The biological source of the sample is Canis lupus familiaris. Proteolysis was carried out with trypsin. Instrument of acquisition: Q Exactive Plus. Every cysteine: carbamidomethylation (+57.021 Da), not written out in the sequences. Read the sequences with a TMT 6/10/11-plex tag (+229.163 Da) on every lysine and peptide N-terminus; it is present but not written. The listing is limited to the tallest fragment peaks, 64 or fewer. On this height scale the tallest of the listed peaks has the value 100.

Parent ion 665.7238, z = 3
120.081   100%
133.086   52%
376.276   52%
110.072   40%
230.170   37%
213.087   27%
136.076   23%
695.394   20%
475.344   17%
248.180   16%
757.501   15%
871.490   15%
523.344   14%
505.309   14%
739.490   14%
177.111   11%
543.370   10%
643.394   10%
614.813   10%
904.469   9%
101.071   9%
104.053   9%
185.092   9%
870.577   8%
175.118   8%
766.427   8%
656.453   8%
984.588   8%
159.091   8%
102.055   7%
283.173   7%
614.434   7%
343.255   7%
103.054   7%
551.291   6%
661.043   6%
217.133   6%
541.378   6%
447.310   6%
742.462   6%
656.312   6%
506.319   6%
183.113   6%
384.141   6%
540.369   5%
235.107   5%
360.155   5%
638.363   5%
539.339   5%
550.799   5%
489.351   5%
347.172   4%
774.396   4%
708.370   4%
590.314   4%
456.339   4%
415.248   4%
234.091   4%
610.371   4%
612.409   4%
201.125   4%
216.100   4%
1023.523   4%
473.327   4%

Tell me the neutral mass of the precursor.
From (m/z − 1.00728) × 3 we get 1994.150 Da.

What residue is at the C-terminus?
K (lysine).

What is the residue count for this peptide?
Peptide length = 14 residues.

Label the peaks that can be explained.
120.08: immonium F; 230.17: intact tag; 343.26: b1; 360.16: internal PDF; 376.28: y1; 456.34: b2; 506.32: y2-NH3; 523.34: y2; 543.37: b3; 638.36: y3; 656.45: b4; 695.39: y4; 739.49: b5-H2O; 757.50: b5; 766.43: y5; 870.58: b6

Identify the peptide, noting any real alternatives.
{"LLSITLPDFAGDFK": "99%"}

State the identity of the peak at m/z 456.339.
m/z 456.339, ion b2, the first 2 residues (LL), charge 1+.

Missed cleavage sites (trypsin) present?
There are none.

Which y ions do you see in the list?
y1, y2, y3, y4 and y5.

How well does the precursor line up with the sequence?
The deviation from the calculated m/z of 665.7237 is +0.1 ppm.